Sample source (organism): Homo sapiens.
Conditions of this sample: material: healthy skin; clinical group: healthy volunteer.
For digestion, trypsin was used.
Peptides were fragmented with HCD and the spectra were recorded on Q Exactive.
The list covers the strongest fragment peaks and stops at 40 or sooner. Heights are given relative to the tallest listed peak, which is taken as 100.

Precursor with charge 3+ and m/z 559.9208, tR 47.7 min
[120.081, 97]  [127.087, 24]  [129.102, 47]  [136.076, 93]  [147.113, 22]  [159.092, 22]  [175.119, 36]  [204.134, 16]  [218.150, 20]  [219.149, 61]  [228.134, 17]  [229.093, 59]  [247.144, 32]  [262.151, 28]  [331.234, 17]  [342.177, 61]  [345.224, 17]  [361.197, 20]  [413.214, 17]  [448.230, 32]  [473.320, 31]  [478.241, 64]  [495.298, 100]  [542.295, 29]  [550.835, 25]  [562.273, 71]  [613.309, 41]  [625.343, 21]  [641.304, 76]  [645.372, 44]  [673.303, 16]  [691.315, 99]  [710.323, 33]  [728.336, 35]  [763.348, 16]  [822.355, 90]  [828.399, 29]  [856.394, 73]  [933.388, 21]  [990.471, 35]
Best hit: RFSSYSQMENWSR
Match probability: 0.99
Modifications: none; Molecular formula: C72H104N22O23S; Theoretical neutral mass: 1676.7365 Da; Precursor mass error: +2.4 ppm; Explained intensity: 57%; Backbone bonds with an ion: 9 of 12; Protein match: Plakophilin-1 (PKP1, Q13835); Protein positions: 116-128; Precursor neutral mass: 1676.741 Da; Order taken from the database: R1-S4
Matched peaks: 691.315 is y5; 120.081 is immonium F; 136.076 is immonium Y; 822.355 is y6; 641.304 is b5; 856.394 is b7; 562.273 is y4; 478.241 is b4; 613.309 is a5; 175.119 is y1; 728.336 is b6; 710.323 is b6-H2O; 448.230 is y3; 828.399 is a7; 262.151 is y2; 159.092 is immonium W; 933.388 is y7-NH3; 673.303 is y5-H2O